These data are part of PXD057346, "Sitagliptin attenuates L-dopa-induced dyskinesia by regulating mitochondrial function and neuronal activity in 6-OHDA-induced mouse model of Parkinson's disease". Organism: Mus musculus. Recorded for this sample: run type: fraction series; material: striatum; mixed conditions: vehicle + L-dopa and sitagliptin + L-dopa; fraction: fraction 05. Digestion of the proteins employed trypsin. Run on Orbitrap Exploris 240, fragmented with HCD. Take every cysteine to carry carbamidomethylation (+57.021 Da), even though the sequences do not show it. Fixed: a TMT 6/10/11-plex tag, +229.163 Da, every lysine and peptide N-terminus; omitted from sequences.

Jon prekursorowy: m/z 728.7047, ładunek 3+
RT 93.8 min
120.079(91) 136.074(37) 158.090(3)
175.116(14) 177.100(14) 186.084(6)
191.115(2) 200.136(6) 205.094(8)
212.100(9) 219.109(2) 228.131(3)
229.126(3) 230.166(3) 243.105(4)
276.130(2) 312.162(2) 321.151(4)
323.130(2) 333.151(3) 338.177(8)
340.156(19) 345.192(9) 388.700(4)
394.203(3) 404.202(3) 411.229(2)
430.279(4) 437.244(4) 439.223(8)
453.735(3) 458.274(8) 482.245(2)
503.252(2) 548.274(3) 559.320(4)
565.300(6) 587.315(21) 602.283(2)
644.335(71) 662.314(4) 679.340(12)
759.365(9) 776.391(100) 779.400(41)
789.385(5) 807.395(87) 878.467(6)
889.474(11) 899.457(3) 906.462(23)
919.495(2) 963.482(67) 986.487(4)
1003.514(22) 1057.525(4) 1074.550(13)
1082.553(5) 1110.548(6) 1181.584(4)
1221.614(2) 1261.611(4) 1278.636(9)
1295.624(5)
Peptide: N[+0.9840]LEGYVGFANLPNQVYR (prob. 99%)
Elemental formula: C97[13C]4H151N24[15N]O29; Monoisotopic mass: 2183.1214 Da; Cleavages seen: 16 of 16; Taxon: Mus musculus; Stretches of unproven order: none
Peak identities:
| m/z | ion |
|---|---|
| 120.079 | imm. F |
| 136.074 | imm. Y |
| 158.090 | y(1)-NH3 |
| 175.116 | y(1) |
| 177.100 | GF-CO internal |
| 186.084 | AN internal |
| 191.115 | FA-CO internal |
| 200.136 | NL-CO internal |
| 205.094 | GF internal |
| 212.100 | PN internal |
| 219.109 | FA internal |
| 228.131 | NL internal |
| 230.166 | cleaved tag |
| 243.105 | NQ internal |
| 276.130 | GFA internal |
| 321.151 | y(2)-NH3 |
| 333.151 | FAN internal |
| 338.177 | y(2) |
| 340.156 | PNQ internal |
| 345.192 | b(1) |
| 388.700 | y(6)++ |
| 430.279 | a(2) |
| 437.244 | y(3) |
| 439.223 | NLPN internal |
| 458.274 | b(2) |
| 548.274 | y(4)-NH3 |
| 559.320 | a(3) |
| 565.300 | y(4) |
| 587.315 | b(3) |
| 602.283 | PNQVY internal |
| 644.335 | b(4) |
| 662.314 | y(5)-NH3 |
| 679.340 | y(5) |
| 759.365 | y(6)-NH3 |
| 776.391 | y(6) |
| 779.400 | a(5) |
| 789.385 | b(5)-H2O |
| 807.395 | b(5) |
| 878.467 | a(6) |
| 889.474 | y(7) |
| 906.462 | b(6) |
| 963.482 | b(7) |
| 986.487 | y(8)-NH3 |
| 1003.514 | y(8) |
| 1057.525 | y(9)-NH3 |
| 1074.550 | y(9) |
| 1082.553 | a(8) |
| 1110.548 | b(8) |
| 1181.584 | b(9) |
| 1221.614 | y(10) |
| 1261.611 | y(11)-NH3 |
| 1278.636 | y(11) |
| 1295.624 | b(10) |